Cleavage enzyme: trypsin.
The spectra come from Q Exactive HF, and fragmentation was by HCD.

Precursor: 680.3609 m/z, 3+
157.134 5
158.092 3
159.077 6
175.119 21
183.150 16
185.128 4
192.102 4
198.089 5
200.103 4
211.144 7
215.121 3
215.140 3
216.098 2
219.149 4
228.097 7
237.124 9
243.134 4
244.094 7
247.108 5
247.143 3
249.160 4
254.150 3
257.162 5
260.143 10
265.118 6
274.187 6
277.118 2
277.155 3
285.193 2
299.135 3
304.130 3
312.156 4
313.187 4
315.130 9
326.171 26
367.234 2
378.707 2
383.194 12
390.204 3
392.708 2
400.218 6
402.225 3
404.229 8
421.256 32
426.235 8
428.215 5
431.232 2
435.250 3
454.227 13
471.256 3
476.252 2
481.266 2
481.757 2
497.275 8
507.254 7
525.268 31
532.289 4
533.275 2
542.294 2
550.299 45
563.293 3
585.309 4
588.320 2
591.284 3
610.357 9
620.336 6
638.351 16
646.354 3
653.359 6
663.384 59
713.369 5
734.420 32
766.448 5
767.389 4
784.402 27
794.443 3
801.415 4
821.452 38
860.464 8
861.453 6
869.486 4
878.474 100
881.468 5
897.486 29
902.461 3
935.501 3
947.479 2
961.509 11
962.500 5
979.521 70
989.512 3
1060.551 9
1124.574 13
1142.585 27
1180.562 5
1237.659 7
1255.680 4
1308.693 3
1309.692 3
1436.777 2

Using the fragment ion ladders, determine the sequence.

The 3+ precursor ion, m/z 680.3609, has neutral mass 2038.061 Da.

y series, C-terminal end first, starting from the mass of water plus a proton (19.018):
y1 175.119: +156.101 = R
y2 274.187: +99.068 = V
y3 421.256: +147.069 = F
y4 550.299: +129.043 = E
y5 663.384: +113.085 = L/I
y6 734.420: +71.036 = A
y7 821.452: +87.032 = S
y8 878.474: +57.022 = G
y9 979.521: +101.047 = T
y10 1142.585: +163.064 = Y
y11 1255.680: +113.095 = L/I
Between the last y ion and the whole peptide (MH+): 783.39 = an unassigned stretch

b series | from N-terminus | start H+ (1.007):
b2 260.143: +259.136 = perhaps K + M (order unknown)
b ion 585.309: +325.166 = an unassigned stretch
b ion 713.369: +128.060 = perhaps Q, or A + G (order unknown)
b ion 784.402: +71.033 = A
b ion 897.486: +113.084 = L/I
b ion 1060.551: +163.065 = Y

Together the steps give (259.136 Da)(325.166 Da)(128.060 Da)ALYTGSALEFVR, with each open stretch written as its mass. Any L could be I.

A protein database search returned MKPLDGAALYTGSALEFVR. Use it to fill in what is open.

259.136 Da is MK, whose residues add up to 259.135.
325.166 Da is PLD, whose residues add up to 325.164.
128.060 Da is GA, whose residues add up to 128.059.
The peptide's calculated mass is 2038.056 Da.

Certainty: 99%
Peak annotations:
mz,ion
157.134,int. AL-CO
158.092,y1-NH3
159.077,int. TG
175.119,y1
183.150,int. PL-CO
185.128,int. AL
198.089,int. GSA-H2O
200.103,int. GAA
211.144,int. PL
215.140,int. LE-CO
216.098,int. GSA
219.149,int. FV-CO
237.124,int. YT-CO
243.134,int. LE
244.094,int. DGA
247.108,int. YT-H2O
247.143,int. FV
249.160,int. LY-CO
257.162,y2-NH3
260.143,b2
265.118,int. YT
274.187,y2
277.118,int. EF
277.155,int. LY
313.187,int. GAAL
315.130,int. DGAA
326.171,int. PLD
383.194,int. PLDG
390.204,int. LEF
392.708,b8(2+)
402.225,y7-H2O(2+)
404.229,y3-NH3
421.256,y3
454.227,int. PLDGA
525.268,int. PLDGAA
532.289,y4-H2O
533.275,y4-NH3
550.299,y4
585.309,b5
646.354,y5-NH3
663.384,y5
713.369,b7
734.420,y6
784.402,b8
821.452,y7
860.464,y8-H2O
861.453,y8-NH3
869.486,a9
878.474,y8
881.468,y17-H2O(2+)
897.486,b9
961.509,y9-H2O
962.500,y9-NH3
979.521,y9
1060.551,b10
1124.574,y10-H2O
1142.585,y10
1237.659,y11-H2O
1255.680,y11
1308.693,y12-H2O
1309.692,y12-H2O isotope